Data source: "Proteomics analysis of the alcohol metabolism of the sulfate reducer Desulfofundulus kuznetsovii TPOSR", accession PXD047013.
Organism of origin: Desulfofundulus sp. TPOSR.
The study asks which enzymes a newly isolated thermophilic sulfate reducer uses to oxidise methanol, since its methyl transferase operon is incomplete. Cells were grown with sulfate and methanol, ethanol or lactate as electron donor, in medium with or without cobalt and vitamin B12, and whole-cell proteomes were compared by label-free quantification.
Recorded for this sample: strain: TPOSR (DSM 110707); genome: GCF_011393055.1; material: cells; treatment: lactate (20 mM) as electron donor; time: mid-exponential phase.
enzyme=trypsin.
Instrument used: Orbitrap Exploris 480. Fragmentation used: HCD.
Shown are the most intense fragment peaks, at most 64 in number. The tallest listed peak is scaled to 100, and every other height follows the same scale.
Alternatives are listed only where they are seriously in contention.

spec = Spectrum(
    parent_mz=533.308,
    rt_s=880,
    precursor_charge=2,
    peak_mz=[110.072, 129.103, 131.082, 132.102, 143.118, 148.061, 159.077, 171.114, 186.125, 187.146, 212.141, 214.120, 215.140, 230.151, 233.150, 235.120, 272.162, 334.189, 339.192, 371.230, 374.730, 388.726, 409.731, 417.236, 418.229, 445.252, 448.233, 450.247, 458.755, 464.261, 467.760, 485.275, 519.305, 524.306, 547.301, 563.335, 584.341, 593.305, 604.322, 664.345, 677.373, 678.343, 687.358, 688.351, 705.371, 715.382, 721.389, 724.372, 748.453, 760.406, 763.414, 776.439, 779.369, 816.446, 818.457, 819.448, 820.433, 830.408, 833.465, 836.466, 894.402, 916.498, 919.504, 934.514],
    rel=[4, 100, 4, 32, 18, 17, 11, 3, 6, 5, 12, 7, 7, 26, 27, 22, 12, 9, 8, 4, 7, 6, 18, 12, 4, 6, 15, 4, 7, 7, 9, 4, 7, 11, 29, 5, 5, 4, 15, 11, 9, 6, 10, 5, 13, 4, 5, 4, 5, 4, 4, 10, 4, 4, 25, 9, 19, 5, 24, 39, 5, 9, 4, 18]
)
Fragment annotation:
| m/z | ion |
|---|---|
| 836.466 | y8+ |
| 132.102 | y1+ |
| 547.301 | int(PHVNV) |
| 233.150 | y2+ |
| 230.151 | b2+ |
| 818.457 | y8-H2O+ |
| 833.465 | b8+ |
| 235.120 | int(PH) |
| 934.514 | b9+ |
| 409.731 | y8-H2O++ |
| 604.322 | int(PHVNVG) |
| 448.233 | int(PHVN) |
| 417.236 | b8++ |
| 272.162 | y3-H2O+ |
| 212.141 | b2-H2O+ |
| 159.077 | int(GT) |
| 524.306 | p-H2O++ |
| 776.439 | b7+ |
| 677.373 | b6+ |
| 467.760 | b9++ |
| 334.189 | int(PHV) |
| 916.498 | b9-H2O+ |
| 339.192 | b6++ |
| 458.755 | b9-H2O++ |
| 215.140 | y2-H2O+ |
| 464.261 | b4+ |
| 214.120 | int(VN) |
| 388.726 | b7++ |
| 186.125 | int(VN-CO) |
| 584.341 | y6-H2O+ |
| 563.335 | b5+ |
| 748.453 | a7+ |
| 816.446 | b8-NH3+ |
| 131.082 | int(GT-CO) |
| 371.230 | y4-H2O+ |
| 110.072 | imm(H) |
| 485.275 | y5-H2O+ |
| 450.247 | int(HVNV) |
Candidates, best first:
1) TKPHVNVGTI [99%]
PTMs: none
Formula: C47H80N14O14
Explained intensity: 63%
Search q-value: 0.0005
Source protein: Elongation factor Tu (tuf, A0A1M6M036)
Measured neutral mass: 1064.601 Da
Order not fixed by the main ion series: T1-K2, P3-H4